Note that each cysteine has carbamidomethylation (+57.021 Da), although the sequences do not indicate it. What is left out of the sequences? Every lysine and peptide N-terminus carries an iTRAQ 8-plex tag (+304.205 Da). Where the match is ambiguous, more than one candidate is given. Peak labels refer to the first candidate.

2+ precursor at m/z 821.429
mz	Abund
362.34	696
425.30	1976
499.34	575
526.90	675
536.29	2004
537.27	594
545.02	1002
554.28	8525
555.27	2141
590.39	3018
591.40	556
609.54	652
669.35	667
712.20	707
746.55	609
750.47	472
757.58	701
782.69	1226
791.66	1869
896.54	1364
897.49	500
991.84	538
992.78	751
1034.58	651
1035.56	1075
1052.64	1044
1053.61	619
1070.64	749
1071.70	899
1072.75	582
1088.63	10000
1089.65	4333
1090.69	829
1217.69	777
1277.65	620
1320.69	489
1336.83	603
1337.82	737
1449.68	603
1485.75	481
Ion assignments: y3 +YSR 425.30; y4 +E 554.28; y5 +D 669.35; y7 +VQ 896.54; y8 +R 1052.64; y8^2+ 526.90; b1 +G 362.34; b3 +LD 590.39; b4 +R 746.55; b7 +VQD 1088.63; b7^2+ 545.02; b8 +E 1217.69; b8^2+ 609.54; y4-H2O 536.29; y8-H2O 1034.58; y8-NH3 1035.56; b7-H2O 1070.64; b7-NH3 1071.70; b10-H2O 1449.68; y4 M+1 555.27; b3 M+1 591.40; y7 M+1 897.49; y8 M+1 1053.61; b7-NH3 M+1 1072.75; b7 M+1 1089.65
First choice: GLDRVQDEYSR
ID confidence: 99%
Elemental formula: C62[13C]7H112N21[15N]O24; Matched intensity: 80%; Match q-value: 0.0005; Residues whose order the peaks leave open: L2-D3, V5-Q6, Y9-R11

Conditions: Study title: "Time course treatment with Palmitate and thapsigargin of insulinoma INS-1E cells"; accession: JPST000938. Sample: Rattus rattus. Digestion of the proteins employed trypsin. Data were collected with CID fragmentation on LTQ Orbitrap Velos. Fragment tolerance: 0.5 m/z.